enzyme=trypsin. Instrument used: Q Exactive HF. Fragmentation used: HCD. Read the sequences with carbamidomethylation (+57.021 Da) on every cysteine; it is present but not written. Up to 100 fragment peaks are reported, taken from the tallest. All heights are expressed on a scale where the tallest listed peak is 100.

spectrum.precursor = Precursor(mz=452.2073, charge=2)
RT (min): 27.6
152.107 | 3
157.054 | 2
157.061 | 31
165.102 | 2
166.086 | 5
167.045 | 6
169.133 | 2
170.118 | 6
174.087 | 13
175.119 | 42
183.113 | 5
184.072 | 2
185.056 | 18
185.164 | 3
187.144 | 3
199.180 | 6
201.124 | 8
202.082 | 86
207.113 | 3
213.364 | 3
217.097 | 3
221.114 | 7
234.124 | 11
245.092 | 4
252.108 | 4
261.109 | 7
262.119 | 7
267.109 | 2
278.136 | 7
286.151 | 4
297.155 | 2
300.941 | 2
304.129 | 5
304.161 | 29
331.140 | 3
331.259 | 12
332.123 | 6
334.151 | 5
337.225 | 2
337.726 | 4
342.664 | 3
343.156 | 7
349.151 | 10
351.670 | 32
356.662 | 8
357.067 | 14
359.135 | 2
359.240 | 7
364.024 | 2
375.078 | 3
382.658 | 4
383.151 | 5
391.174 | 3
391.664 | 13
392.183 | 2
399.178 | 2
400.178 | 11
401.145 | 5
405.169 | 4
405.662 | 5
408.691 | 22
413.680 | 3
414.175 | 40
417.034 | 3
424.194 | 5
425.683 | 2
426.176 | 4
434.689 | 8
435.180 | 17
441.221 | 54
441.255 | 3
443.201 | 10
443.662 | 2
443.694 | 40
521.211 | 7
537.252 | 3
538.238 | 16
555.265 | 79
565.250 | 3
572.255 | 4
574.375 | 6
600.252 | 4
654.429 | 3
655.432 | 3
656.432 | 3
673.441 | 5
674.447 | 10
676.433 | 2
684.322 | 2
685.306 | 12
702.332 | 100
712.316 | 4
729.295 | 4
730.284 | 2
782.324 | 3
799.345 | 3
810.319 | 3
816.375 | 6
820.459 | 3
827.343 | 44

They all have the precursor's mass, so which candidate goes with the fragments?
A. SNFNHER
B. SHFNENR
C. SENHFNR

Choice A (SNFNHER). b and y ions that find a matching peak: 13 for A, 4 for B and 4 for C.

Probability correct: 0.99
Annotation: y1 (175.119) | y2 (304.161) | y3 (441.221) | y4 (555.265) | y4++ (278.136) | y5 (702.332) | y5++ (351.670) | y6 (816.375) | y6++ (408.691) | b2 (202.082) | b3 (349.151) | b5 (600.252) | b6 (729.295) | y2-H2O (286.151) | y3-NH3 (424.194) | y4-H2O (537.252) | y4-NH3 (538.238) | y5-H2O (684.322) | y5-NH3 (685.306) | y5-H2O++ (342.664) | y5-NH3++ (343.156) | y6-NH3 (799.345) | y6-NH3++ (400.178) | b2-H2O (184.072) | b2-NH3 (185.056) | b3-H2O (331.140) | b3-NH3 (332.123) | a2 (174.087) | a5 (572.255) | precursor-H2O++ (443.201) | precursor-NH3++ (443.694) | internal-NF-CO (234.124) | internal-NH (252.108) | internal-NF (262.119) | internal-HE (267.109) | internal-FNH (399.178)